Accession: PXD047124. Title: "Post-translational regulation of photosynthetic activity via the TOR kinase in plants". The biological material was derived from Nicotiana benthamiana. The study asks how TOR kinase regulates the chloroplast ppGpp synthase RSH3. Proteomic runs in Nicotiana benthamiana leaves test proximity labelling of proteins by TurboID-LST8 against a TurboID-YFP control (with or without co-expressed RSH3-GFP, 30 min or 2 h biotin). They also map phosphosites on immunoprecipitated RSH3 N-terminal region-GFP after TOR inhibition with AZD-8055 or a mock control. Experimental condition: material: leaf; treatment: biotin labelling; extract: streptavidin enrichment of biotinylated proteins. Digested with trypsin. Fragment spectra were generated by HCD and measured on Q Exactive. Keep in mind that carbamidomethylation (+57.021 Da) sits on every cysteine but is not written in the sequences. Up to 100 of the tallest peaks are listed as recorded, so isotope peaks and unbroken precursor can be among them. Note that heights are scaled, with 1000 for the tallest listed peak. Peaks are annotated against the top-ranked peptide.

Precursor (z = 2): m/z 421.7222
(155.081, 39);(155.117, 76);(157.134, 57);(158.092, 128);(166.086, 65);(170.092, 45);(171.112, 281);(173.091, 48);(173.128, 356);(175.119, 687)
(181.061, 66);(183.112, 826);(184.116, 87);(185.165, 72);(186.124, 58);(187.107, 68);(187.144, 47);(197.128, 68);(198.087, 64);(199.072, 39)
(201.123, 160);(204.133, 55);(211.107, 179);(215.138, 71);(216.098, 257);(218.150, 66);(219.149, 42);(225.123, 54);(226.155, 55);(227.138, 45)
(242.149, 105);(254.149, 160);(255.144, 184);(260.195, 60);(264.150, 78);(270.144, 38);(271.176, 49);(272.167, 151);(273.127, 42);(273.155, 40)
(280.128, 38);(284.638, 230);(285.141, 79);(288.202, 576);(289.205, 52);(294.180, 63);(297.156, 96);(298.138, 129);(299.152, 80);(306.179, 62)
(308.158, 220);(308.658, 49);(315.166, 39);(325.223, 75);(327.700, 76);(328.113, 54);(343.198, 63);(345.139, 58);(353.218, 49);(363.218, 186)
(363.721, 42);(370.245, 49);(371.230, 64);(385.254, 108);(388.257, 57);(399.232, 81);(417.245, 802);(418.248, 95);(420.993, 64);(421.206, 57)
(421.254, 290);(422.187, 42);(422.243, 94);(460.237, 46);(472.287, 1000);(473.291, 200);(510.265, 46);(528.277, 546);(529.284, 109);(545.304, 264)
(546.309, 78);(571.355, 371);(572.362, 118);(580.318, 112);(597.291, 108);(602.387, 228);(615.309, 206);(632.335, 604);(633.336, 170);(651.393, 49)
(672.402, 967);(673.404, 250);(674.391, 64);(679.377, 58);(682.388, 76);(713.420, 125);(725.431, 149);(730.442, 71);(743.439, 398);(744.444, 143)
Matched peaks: y1 (175.119); y2 (288.202); y3 (417.245); y4 (545.304); y4++ (273.155); y5 (632.335); b2 (211.107); b3 (298.138); y1-NH3 (158.092); y2-NH3 (271.176); y3-H2O (399.232); y4-NH3 (528.277); y4-H2O++ (264.150); y5-NH3 (615.309); y5-NH3++ (308.158); b3-H2O (280.128); a2 (183.112); a3 (270.144); int VSQ-H2O (297.156); int VSQ (315.166); int SQE (345.139); a2 M+1 (184.116); y2 M+1 (289.205); y5-NH3++ M+1 (308.658); y3 M+1 (418.248); y4-NH3 M+1 (529.284); y4 M+1 (546.309); y5 M+1 (633.336)
Top candidate: (pyro)-QVSQELR [99%]
Modified residues: cyclisation to pyroglutamate on the N-terminus
Elemental formula: C35H59N11O13
Mass error: +0.6 ppm
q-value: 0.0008